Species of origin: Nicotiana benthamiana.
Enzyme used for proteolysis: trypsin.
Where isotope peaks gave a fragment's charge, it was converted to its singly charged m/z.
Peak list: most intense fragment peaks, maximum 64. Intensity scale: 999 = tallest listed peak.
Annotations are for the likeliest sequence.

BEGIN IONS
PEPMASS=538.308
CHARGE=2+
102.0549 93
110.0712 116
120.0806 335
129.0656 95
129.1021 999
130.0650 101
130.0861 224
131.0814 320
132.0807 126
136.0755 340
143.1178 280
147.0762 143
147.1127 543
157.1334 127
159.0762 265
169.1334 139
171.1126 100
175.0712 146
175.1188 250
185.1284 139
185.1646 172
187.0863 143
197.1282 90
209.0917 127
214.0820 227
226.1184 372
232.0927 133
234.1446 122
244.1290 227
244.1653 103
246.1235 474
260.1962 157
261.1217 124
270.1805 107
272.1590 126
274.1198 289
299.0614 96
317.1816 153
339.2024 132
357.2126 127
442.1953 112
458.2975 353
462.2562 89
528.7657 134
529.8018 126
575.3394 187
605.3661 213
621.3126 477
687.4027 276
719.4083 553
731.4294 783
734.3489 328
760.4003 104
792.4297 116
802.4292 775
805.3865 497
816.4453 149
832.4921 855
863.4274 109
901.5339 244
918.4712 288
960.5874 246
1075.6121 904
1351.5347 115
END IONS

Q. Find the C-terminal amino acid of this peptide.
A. K (lysine).

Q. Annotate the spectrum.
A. 147.1127 -> y1, 260.1962 -> y2, 458.2975 -> y4, 605.3661 -> y5, 719.4083 -> y6, 832.4921 -> y7, 960.5874 -> y8, 244.1290 -> b2, 357.2126 -> b3, 129.1021 -> y1-H2O, 130.0861 -> y1-NH3, 226.1184 -> b2-H2O, 339.2024 -> b3-H2O, 529.8018 -> precursor-NH3(2+), 1075.6121 -> precursor, 120.0806 -> immonium F

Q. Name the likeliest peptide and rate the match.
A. {"DKLNFPTLK": "strong, 90%"}

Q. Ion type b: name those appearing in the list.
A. b2 and b3.

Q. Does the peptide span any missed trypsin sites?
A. Missed after K2; count 1.

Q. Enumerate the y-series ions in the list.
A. y1, y2, y4, y5, y6, y7 and y8.

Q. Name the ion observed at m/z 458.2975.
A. The identity of the m/z 458.2975 peak is y4: the last 4 residues (PTLK), charge 1+.